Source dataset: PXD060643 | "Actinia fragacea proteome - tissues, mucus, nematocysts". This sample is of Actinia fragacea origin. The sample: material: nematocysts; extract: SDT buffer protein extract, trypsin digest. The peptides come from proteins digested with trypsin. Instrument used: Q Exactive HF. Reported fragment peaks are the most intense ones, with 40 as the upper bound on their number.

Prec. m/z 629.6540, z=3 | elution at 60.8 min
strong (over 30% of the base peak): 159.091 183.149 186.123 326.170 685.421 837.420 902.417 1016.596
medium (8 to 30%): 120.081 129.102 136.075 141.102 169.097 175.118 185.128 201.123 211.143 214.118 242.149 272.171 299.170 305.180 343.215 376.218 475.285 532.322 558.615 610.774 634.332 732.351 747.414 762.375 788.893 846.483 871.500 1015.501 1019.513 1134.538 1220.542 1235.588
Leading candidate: NVPLDLTDEKDDIFPR (99%)
PTMs: none
Molecular formula: C83H131N21O29
Error: -1.1 ppm
Explained intensity: 37%
Measured neutral mass: 1885.940 Da
Annotation: 120.081 [immonium F], 175.118 [y1+], 186.123 [a2+], 214.118 [b2+], 272.171 [y2+], 326.170 [int(PLD)], 532.322 [y4+], 558.615 [y14+++], 732.351 [y12++], 762.375 [y6+], 788.893 [y13++], 837.420 [y14++], 1019.513 [y8+], 1134.538 [y9+], 1235.588 [y10+]